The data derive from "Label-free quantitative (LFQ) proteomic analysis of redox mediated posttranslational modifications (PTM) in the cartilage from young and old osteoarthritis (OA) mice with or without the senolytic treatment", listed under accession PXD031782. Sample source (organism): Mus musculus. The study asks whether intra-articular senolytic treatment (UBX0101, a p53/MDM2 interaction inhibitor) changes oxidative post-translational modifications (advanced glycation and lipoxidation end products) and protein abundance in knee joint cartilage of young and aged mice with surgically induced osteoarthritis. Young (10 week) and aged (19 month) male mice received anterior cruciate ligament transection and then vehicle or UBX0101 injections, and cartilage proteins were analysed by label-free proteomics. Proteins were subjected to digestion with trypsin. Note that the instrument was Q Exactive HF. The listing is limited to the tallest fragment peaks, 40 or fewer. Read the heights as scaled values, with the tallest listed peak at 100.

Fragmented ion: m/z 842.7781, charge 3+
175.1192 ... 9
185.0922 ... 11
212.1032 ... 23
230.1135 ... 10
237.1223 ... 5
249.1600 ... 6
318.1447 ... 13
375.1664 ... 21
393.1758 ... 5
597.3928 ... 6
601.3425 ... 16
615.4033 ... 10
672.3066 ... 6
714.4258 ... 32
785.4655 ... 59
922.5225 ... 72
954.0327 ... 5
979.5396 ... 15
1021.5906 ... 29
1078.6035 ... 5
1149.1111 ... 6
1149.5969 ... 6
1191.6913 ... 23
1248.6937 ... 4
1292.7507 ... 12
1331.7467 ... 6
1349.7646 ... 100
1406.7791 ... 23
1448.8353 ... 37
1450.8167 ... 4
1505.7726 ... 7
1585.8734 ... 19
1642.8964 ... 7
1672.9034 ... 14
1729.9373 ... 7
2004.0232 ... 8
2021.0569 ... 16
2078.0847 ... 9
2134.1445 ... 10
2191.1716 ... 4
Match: (+57.02)-ATYLNSFSHVGTGIVHAINNVVR, moderate
Observed mass: 2525.312 Da
Ions assigned:
y1 175.1192
b2-H2O 212.1032
b2 230.1135
b3-H2O 375.1664
b3 393.1758
y5 601.3425
y6 714.4258
y7 785.4655
y8 922.5225
y9 1021.5906
y21 2+ 1149.1111
y11 1191.6913
y12 1292.7507
y13-H2O 1331.7467
y13 1349.7646
y14 1448.8353
y15 1585.8734
y16 1672.9034
y19-NH3 2004.0232
y19 2021.0569
y20 2134.1445